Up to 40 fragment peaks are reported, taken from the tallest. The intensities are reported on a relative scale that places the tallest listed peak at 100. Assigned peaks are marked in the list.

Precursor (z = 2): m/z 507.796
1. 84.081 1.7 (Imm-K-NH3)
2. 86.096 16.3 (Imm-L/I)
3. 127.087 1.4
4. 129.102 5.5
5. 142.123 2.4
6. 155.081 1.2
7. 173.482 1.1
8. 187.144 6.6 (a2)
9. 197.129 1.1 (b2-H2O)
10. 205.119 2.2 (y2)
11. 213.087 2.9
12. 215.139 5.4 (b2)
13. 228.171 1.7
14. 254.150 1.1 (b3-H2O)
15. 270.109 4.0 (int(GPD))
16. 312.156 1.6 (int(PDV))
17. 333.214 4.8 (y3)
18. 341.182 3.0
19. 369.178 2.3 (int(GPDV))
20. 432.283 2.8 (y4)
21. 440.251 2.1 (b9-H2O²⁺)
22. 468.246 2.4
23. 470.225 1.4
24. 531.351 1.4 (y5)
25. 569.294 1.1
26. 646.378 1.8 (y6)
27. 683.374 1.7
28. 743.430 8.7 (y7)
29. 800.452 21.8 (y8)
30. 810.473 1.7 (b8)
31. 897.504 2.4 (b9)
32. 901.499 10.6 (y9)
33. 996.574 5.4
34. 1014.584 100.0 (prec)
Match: ITGPDVVKSV
P(correct): 0.99
Monoisotopic mass: 1013.5757 Da | Matched intensity: 87% | Source protein: Propionyl-CoA carboxylase beta chain, mitochondrial (PCCB, P05166) | Protein positions: 225-234 | Species: Homo sapiens | Neutral mass: 1013.577 Da | Order not shown by the fragments: none

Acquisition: The sample originates from Homo sapiens. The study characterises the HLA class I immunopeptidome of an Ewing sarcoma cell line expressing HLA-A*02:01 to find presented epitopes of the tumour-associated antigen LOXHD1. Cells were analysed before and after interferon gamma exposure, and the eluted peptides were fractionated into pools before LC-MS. Conditions of this sample: run type: fraction series; strain: SK-N-MC expressing HLA-A*02:01; material: cells; health: Ewing sarcoma; treatment: untreated; extract: HLA class I peptides (bb7.2 immunoprecipitation); fraction: 6. No protease step here; the peptides were measured undigested. Data were collected on Orbitrap Fusion.